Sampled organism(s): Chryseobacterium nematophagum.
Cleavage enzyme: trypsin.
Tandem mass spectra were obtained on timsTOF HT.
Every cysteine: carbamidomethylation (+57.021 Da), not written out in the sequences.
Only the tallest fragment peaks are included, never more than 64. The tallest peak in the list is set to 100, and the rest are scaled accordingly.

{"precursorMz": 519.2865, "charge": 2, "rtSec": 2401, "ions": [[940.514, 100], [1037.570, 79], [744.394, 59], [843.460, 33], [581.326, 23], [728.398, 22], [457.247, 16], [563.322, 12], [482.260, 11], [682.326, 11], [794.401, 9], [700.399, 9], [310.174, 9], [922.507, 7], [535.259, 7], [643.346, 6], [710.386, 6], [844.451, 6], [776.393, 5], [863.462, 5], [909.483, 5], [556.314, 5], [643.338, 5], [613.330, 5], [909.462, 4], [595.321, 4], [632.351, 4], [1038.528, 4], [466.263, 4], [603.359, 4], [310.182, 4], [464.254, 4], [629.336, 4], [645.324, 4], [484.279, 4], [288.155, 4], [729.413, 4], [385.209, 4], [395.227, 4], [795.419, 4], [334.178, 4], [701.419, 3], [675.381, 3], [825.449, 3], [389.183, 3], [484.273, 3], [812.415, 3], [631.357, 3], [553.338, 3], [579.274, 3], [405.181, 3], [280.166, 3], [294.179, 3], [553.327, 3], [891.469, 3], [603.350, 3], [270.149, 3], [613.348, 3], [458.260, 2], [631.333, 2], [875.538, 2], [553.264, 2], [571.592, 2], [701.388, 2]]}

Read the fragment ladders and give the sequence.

The precursor has m/z 519.2865 and charge 2+, which gives a neutral mass of 1036.558 Da.

y-ion series, C-terminus onward, starting at 19.018 (water plus a proton):
y2 310.174: +291.156 = a mass that would fit K + Y
y3 457.247: +147.073 = F
y4 556.314: +99.067 = V
y5 643.346: +87.032 = S
y6 744.394: +101.048 = T
y7 843.460: +99.066 = V
y8 940.514: +97.054 = P
Last y -> MH+ (whole peptide): 97.05 = P

Here is the b series, read from the N-terminus and starting from a proton (1.007):
b ion 294.179: +293.172 = a mass that would fit H + R
b ion 395.227: +101.048 = T
b ion 482.260: +87.033 = S
b ion 581.326: +99.066 = V
b ion 728.398: +147.072 = F
b ion 891.469: +163.071 = Y
Step from the last b ion to MH+ less water: 128.09 = K

The peptide matched here is PPVTSVFYK; its mass is calculated as 1036.559 Da.

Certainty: almost certain
Labelled peaks:
270.15 → y4-NH3²⁺
288.16 → internal VTS
294.18 → b3
310.17 → y2
334.18 → internal SVF
385.21 → internal PVTS
395.23 → b4
457.25 → y3
464.25 → b5-H2O
482.26 → b5
484.28 → internal PVTSV
553.34 → a6
556.31 → y4
563.32 → b6-H2O
581.33 → b6
643.35 → y5
700.40 → a7
710.39 → b7-H2O
728.40 → b7
744.39 → y6
825.45 → y7-H2O
843.46 → y7
863.46 → a8
891.47 → b8
922.51 → y8-H2O
940.51 → y8
1037.57 → precursor